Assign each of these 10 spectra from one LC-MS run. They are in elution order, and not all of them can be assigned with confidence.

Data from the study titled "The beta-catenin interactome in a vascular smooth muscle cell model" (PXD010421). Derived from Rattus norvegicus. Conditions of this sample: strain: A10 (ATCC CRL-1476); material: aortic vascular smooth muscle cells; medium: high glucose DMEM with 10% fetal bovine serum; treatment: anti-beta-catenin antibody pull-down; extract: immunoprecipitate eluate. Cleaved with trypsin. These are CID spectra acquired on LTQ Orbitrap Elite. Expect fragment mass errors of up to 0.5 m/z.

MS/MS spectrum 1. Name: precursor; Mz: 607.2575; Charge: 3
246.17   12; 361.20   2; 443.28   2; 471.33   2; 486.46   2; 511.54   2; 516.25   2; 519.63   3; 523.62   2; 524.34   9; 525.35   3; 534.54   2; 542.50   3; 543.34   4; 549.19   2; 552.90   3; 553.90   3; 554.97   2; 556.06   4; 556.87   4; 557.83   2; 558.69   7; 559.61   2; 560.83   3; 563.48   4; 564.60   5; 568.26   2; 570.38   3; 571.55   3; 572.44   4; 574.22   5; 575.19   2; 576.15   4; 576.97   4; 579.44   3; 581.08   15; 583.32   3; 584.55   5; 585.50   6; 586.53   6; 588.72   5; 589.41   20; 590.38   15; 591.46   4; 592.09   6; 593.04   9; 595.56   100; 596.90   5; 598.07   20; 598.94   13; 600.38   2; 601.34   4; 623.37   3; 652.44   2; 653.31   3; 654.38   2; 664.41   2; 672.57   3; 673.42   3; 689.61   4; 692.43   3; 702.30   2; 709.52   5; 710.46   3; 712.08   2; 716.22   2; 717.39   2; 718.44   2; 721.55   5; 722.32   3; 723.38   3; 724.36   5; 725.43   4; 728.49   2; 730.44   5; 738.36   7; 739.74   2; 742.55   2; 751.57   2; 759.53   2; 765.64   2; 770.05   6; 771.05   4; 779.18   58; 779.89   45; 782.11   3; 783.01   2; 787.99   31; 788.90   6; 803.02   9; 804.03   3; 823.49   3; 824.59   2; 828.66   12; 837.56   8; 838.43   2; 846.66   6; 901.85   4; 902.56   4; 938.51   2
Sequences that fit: unidentified

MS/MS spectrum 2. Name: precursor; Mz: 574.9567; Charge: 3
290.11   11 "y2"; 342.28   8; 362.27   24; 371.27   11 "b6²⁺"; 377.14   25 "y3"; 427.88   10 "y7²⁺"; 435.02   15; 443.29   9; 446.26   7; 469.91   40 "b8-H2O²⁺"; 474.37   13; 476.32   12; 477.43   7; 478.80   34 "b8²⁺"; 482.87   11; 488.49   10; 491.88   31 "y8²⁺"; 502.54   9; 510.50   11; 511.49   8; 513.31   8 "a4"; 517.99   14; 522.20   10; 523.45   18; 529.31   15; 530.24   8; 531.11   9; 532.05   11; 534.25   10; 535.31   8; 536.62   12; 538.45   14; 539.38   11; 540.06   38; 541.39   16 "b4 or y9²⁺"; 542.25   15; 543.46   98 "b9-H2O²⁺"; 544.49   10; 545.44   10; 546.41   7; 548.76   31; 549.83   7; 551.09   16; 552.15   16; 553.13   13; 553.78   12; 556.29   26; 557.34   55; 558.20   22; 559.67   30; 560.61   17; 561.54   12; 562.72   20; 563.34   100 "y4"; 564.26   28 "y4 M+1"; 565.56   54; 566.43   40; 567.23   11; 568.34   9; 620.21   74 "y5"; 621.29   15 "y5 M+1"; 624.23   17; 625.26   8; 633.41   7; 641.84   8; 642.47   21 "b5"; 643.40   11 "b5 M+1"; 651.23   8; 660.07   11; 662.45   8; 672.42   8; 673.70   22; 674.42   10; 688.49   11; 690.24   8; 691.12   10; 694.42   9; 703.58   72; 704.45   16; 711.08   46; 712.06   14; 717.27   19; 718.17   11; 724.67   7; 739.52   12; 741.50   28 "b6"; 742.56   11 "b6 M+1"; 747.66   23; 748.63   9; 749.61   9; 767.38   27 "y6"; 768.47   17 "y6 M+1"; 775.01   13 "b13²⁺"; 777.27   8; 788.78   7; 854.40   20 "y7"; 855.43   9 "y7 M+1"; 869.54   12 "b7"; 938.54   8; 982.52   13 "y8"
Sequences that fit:
* [Carbamidomethyl]-RLDVTVQSFGWSDR | uncertain, 55%
* RLD[Carbamidomethyl]VTVQSFGWSDR | outside chance, 10%

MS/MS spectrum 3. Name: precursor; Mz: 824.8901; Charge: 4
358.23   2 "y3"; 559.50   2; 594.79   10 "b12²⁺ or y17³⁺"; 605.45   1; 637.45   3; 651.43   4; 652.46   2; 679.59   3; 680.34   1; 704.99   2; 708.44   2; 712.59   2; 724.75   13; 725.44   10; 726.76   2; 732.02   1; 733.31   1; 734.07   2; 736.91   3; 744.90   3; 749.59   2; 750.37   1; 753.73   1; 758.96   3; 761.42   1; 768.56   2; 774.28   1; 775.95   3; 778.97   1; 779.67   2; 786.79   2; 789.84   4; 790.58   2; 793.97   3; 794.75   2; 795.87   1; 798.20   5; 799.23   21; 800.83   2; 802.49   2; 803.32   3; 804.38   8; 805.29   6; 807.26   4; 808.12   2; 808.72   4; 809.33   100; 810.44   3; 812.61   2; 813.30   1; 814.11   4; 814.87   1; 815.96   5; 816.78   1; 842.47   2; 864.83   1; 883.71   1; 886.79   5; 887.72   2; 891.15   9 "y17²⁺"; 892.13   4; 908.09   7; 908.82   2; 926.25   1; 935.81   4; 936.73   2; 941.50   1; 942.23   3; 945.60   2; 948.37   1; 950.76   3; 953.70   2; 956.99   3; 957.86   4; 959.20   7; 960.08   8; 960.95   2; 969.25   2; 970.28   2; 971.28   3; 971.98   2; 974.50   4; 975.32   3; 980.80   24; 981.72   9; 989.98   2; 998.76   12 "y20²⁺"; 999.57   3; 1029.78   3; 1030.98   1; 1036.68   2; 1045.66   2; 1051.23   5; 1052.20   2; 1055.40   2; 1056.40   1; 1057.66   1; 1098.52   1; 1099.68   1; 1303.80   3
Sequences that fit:
* FGQAATM[Oxidation]EGIGAIGGTPPAFNRPAPGAEFAPNK plus a calcium ion in place of two protons (+37.947 Da), site not determined | uncertain, 40%

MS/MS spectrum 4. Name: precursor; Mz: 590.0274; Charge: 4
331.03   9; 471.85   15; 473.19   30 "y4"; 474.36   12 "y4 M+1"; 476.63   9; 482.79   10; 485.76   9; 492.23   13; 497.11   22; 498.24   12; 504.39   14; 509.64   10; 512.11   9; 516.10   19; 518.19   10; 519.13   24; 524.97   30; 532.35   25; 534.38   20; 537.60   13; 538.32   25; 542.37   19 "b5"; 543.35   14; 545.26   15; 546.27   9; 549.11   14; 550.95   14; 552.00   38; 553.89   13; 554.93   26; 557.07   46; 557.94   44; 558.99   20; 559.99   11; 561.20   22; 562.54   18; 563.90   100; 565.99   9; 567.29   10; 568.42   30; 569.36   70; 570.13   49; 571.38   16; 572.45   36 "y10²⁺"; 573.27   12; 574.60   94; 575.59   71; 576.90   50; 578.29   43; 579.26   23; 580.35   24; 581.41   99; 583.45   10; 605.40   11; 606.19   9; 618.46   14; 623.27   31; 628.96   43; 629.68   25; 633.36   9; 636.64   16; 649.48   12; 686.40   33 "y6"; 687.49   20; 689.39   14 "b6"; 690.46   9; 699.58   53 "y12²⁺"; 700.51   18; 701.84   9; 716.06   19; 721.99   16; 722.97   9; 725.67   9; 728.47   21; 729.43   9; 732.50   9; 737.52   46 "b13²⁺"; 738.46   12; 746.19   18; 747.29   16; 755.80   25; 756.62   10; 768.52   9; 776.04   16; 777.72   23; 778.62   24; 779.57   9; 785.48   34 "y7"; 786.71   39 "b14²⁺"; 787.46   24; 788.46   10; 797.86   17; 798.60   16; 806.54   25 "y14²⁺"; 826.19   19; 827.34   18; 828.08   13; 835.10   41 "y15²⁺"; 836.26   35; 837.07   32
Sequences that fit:
* GHFEAFGTLTDC[Carbamidomethyl]VVVVNPQTK + a calcium ion in place of two protons (+37.947 Da) (site open) | probable, 90%
Protein: Heterogeneous nuclear ribonucleoprotein A0 (Hnrnpa0, A0ABK0LU98)

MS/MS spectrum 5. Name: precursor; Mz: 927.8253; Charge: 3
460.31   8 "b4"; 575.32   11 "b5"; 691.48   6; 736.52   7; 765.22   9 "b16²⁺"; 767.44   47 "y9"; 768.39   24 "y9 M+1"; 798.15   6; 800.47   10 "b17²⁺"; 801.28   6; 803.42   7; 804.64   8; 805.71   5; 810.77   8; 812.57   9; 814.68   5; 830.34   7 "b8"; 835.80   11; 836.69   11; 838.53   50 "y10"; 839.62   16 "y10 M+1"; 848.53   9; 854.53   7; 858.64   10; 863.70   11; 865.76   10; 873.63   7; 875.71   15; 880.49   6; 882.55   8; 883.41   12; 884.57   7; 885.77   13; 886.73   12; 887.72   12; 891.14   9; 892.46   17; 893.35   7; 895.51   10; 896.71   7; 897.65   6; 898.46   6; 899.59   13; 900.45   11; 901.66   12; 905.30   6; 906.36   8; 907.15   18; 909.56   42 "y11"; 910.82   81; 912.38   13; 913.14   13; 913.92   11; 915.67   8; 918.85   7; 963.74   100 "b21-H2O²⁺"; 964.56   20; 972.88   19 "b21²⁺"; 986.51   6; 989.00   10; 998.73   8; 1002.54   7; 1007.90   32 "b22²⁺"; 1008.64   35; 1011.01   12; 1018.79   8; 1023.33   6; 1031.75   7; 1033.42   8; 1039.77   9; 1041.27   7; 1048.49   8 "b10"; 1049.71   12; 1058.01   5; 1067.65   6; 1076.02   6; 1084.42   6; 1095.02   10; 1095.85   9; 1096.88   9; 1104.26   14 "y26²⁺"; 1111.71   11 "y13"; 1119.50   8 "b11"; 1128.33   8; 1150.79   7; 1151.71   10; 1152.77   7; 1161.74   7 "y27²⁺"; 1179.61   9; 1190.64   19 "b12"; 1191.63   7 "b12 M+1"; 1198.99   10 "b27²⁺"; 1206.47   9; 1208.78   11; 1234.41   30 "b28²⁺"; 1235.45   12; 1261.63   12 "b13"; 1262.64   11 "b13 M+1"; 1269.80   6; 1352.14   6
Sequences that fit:
* [Carbamidomethyl]-AFLADPSAFAAAAPVAAATTAAPAAAAAPAK | outside chance, 35%

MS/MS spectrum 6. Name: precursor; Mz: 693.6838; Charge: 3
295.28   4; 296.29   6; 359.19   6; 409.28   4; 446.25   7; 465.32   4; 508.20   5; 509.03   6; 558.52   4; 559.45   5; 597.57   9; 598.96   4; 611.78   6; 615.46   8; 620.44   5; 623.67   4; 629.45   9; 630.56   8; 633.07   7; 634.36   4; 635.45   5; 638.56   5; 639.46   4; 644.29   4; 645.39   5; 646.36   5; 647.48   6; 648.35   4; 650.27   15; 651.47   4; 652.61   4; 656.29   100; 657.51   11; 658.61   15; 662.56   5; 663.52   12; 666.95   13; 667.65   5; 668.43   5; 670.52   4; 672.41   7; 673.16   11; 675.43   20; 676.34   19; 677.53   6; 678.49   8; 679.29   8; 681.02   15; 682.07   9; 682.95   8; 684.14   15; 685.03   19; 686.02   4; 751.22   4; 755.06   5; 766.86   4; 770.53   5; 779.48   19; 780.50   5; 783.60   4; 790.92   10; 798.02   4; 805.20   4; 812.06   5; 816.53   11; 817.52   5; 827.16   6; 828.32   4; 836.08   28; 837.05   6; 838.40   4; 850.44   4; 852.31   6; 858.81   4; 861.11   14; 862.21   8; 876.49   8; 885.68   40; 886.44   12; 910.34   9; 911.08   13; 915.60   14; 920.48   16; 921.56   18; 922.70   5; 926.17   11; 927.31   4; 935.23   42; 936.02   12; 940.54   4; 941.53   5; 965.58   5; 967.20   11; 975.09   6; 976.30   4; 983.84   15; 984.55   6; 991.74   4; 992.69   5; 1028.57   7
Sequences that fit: none found

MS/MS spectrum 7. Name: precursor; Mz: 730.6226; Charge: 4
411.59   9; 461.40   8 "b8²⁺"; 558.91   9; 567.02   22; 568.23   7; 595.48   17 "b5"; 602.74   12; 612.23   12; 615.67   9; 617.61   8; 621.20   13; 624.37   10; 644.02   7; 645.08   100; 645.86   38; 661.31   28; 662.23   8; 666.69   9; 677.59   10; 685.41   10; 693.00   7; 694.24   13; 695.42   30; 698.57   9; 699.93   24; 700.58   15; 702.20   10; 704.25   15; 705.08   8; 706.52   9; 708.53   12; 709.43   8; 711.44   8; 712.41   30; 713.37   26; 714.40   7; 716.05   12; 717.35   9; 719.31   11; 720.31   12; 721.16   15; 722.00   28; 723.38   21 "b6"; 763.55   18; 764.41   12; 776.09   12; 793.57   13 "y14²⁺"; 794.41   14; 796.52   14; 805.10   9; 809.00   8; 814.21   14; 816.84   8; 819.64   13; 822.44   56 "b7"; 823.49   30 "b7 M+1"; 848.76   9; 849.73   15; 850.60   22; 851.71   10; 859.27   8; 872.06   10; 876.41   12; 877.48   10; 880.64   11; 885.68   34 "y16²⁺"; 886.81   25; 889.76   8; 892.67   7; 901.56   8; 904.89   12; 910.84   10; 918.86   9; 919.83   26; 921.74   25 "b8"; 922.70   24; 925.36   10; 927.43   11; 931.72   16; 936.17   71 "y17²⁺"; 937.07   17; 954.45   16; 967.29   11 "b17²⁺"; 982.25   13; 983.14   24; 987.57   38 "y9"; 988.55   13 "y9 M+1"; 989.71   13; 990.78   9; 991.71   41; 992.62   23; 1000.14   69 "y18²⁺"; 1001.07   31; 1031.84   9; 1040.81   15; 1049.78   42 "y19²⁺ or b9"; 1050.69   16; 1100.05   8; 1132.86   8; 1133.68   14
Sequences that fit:
* RPLIDQVVQTALSETQDPEEVSVTVK with a potassium ion in place of a proton (+37.956 Da) (unlocalised) | uncertain, 40%

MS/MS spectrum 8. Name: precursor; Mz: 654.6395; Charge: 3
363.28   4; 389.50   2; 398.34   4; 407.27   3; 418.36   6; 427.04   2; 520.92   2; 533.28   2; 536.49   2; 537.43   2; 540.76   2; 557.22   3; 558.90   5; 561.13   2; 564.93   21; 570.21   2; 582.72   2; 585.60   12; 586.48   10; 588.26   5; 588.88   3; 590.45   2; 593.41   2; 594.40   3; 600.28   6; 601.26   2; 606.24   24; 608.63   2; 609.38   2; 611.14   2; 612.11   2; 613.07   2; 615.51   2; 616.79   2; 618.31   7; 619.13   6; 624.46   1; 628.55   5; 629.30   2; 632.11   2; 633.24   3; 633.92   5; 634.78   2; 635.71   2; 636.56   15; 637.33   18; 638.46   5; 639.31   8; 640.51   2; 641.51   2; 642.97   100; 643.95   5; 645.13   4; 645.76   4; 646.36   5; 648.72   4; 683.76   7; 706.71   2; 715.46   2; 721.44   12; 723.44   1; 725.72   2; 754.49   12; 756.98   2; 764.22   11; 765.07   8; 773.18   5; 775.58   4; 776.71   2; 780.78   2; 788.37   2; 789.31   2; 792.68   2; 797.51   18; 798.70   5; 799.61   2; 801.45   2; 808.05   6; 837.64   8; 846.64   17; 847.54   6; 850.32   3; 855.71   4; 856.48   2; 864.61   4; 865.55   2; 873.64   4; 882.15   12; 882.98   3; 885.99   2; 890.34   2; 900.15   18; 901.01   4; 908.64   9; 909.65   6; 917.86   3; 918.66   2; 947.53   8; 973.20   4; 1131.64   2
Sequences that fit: none found

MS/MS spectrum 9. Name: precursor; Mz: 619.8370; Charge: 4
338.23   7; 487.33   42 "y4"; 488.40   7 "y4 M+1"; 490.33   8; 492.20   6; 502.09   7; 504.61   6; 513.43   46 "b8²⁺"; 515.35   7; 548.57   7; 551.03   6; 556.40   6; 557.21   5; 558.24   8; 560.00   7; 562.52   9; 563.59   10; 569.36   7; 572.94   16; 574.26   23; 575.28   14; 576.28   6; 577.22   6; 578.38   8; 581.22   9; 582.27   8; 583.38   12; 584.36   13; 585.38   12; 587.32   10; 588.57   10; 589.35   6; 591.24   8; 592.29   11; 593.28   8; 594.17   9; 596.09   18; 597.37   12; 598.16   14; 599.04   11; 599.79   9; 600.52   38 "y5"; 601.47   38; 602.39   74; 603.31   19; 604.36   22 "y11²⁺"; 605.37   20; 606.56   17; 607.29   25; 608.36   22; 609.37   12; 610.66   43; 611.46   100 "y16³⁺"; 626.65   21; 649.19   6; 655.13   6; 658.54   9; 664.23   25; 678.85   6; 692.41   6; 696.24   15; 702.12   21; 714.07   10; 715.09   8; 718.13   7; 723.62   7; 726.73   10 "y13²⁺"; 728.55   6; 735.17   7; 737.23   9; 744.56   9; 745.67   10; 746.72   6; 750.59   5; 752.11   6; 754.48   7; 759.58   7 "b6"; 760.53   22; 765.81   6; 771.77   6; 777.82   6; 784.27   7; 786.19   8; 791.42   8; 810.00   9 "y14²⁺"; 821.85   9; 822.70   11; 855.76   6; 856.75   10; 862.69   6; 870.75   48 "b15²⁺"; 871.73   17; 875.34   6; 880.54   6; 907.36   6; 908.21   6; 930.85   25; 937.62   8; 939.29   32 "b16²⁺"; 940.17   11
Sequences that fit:
* YQLLQLVEPFGVISNHLILNK with a calcium ion in place of two protons (+37.947 Da) (unlocalised) | probable, 90%
Protein: Matrin-3 (Matr3, P43244)

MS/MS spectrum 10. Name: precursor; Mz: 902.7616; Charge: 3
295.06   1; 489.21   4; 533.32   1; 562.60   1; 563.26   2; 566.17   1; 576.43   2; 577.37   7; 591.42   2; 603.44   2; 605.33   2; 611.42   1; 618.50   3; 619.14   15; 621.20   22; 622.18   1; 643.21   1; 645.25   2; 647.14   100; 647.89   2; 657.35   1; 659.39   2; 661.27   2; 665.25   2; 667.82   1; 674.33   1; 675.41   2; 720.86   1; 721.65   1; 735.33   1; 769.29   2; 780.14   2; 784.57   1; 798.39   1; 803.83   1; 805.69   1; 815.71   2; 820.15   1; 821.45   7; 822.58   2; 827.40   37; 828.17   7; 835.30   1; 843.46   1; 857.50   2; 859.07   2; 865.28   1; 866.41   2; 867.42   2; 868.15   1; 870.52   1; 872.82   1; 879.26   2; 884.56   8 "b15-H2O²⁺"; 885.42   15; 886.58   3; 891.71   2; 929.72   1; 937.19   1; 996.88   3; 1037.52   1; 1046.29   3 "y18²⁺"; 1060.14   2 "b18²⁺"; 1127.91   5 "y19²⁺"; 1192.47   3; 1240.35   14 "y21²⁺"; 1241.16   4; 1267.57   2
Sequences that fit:
* NLPQYVSNELLEEAFSVFGQVER + a calcium ion in place of two protons (+37.947 Da) (site open) | uncertain, 40%